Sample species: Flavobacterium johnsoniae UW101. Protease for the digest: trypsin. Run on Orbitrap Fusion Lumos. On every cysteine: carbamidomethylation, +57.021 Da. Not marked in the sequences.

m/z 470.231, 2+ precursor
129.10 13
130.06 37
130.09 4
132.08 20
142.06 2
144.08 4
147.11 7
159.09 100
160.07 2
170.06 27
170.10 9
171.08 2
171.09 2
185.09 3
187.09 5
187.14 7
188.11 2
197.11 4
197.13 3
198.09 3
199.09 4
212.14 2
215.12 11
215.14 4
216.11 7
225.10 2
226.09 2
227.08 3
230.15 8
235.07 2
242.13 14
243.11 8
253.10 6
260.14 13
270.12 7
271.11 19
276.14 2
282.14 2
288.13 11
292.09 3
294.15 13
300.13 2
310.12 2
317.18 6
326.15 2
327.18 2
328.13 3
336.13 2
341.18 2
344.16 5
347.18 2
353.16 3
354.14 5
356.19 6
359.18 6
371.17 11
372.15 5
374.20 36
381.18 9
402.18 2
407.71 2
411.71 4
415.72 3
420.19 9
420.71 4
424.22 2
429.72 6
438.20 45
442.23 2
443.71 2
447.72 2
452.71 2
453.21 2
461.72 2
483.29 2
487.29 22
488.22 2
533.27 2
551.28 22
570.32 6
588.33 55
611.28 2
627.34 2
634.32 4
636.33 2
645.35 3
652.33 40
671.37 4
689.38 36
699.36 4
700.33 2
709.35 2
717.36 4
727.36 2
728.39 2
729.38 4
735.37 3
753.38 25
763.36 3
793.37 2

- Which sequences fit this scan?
  1) WTTIGSM[+15.9949]K: almost certain, 99%

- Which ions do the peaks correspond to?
  y(1)-H2O (129.10), y(1)-NH3 (130.09), y(1) (147.11), immonium W (159.09), y(2)-CH4SO (230.15), a(2) (260.14), b(2)-H2O (270.12), y(2)-H2O (276.14), b(2) (288.13), int(GSM[+15.9949]) (292.09), y(2) (294.15), y(3)-CH4SO (317.18), b(3)-H2O (371.17), y(4)-CH4SO (374.20), y(3) (381.18), y(4)-H2O (420.19), y(4) (438.20), parent-NH3++ (461.72), y(5)-CH4SO (487.29), y(5)-H2O (533.27), y(5) (551.28), y(6)-CH4SO (588.33), y(6)-H2O (634.32), y(6) (652.33), y(7)-CH4SO (689.38), y(7)-H2O (735.37), y(7) (753.38)

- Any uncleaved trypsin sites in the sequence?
  It has none.

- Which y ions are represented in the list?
  y1, y2, y3, y4, y5, y6 and y7.